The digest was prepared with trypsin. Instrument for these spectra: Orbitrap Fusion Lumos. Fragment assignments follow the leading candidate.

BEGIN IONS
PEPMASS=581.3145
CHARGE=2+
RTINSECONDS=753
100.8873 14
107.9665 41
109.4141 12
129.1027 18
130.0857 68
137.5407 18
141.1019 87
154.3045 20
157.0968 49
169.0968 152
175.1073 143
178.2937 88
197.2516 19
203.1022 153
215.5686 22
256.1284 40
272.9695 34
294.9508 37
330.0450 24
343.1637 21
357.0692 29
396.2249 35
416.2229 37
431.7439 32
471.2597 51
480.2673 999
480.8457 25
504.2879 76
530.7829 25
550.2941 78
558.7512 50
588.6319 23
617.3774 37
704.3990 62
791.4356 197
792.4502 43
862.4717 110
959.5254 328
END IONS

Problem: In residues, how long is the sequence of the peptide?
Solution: 11 amino acid residues.

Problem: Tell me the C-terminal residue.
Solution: The residue is lysine (K).

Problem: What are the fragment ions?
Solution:
y4 504.2879
y5 617.3774
y6 704.3990
y7 791.4356
y7++ 396.2249
y8 862.4717
y8++ 431.7439
y9 959.5254
y9++ 480.2673
y10++ 530.7829
b2 203.1022
y1-H2O 129.1027
y1-NH3 130.0857
y9-H2O++ 471.2597
a2 175.1073
internal PA-CO 141.1019
internal PA 169.0968
internal PAS 256.1284

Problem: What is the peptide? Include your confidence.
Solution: TTPASSISNRK (very strong, 99%)

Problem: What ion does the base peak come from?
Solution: m/z 480.2673: y9++, the last 9 residues (PASSISNRK), charge 2+.

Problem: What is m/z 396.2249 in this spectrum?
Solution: The peak at m/z 396.2249 is assigned to y7++, which represents the last 7 residues (SSISNRK), charge 2+.

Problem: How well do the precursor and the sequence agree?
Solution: Calculated m/z 581.3148 implies an error of -0.4 ppm.

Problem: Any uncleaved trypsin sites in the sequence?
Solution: The count is 1, after R10.